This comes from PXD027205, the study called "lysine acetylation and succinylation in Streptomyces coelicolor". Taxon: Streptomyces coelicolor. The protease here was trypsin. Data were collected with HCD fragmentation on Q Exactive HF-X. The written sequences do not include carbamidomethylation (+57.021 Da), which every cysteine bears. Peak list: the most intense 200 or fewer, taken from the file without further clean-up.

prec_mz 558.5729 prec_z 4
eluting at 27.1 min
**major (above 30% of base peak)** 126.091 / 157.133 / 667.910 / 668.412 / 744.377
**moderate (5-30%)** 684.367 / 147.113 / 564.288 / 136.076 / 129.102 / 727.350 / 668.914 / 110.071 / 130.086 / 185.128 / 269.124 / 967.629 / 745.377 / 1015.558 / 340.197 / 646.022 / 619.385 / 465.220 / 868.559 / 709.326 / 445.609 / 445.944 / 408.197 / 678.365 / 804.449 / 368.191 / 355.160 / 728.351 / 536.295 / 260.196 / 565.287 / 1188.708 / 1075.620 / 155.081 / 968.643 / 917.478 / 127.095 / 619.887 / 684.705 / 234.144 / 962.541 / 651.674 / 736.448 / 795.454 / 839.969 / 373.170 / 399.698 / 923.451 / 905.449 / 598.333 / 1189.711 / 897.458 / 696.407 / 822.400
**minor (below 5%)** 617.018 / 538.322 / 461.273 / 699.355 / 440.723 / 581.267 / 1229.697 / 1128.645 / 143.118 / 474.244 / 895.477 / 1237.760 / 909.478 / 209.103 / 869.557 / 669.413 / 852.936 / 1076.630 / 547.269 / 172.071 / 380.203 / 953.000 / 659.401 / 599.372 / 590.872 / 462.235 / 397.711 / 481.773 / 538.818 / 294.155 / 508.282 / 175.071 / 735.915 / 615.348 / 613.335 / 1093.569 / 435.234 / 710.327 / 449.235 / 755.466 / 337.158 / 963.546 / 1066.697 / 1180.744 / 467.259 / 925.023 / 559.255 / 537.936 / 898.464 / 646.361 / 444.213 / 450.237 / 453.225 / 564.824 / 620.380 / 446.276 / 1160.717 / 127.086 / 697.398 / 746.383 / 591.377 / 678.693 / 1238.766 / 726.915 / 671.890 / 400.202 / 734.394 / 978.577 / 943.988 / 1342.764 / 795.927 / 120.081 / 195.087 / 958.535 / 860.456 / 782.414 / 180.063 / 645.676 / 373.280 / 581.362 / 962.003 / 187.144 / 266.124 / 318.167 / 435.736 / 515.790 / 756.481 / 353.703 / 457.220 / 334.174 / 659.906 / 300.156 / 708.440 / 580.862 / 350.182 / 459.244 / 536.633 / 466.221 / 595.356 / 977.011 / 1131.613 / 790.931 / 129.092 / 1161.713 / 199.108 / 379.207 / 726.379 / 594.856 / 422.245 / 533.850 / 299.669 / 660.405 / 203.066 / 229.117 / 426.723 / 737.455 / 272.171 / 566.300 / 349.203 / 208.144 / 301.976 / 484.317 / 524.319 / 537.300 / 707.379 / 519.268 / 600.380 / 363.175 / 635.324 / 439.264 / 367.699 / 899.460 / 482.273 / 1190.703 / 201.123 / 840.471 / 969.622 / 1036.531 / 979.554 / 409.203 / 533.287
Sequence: GNVHGVYK[Acetyl]PGNVVLRPELLK
Match probability: 0.99
Monoisotopic mass: 2230.2586 Da; Precursor mass error: +1.7 ppm; Intensity explained: 50%; Cleavages seen: 15 of 19; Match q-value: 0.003; Protein match: Fructose-bisphosphate aldolase (fba, Q9X8R6); Precursor neutral mass: 2230.262 Da
What each peak is: imm H at 110.071, imm K(ac)-NH3 at 126.091, imm K(ac)-NH3 isotope at 127.095, y1-H2O at 129.102, y1-NH3 at 130.086, imm Y at 136.076, imm K(ac) at 143.118, y1 at 147.113, b2 at 172.071, y3^2 at 187.144, y2 at 260.196, PGN internal at 269.124, VHG internal at 294.155, PGNV internal at 368.191, y3 at 373.280, a4 at 380.203, b4 at 408.197, b4 isotope at 409.203, b8-NH3^2 at 440.723, y12^3 at 445.609, y12^3 isotope at 445.944, y12^3 2nd isotope at 446.276, b8^2 at 449.235, HGVY internal at 457.220, b5 at 465.220, b5 isotope at 466.221, PGNVV internal at 467.259, y8^2 at 484.317, y9^2 at 533.850, a6 at 536.295, a6 isotope at 537.300, b6 at 564.288, b6 isotope at 565.287, y5-H2O at 581.362, y10^2 at 590.872, y10^2 isotope at 591.377, y5 at 599.372, y5 isotope at 600.380, y11^2 at 619.385, y11^2 isotope at 619.887, y12-NH3^2 at 659.401, y12-NH3^2 isotope at 659.906, y12-NH3^2 2nd isotope at 660.405, y12^2 at 667.910, y12^2 isotope at 668.412, y12^2 2nd isotope at 668.914, y12^2 3rd isotope at 669.413, a7 at 699.355, b7 at 727.350, b7 isotope at 728.351, y7 at 868.559, y7 isotope at 869.557, b8 at 897.458, b8 isotope at 898.464, b8 2nd isotope at 899.460, y8 at 967.629, y9 at 1066.697, y10 at 1180.744, y11 at 1237.760, y11 isotope at 1238.766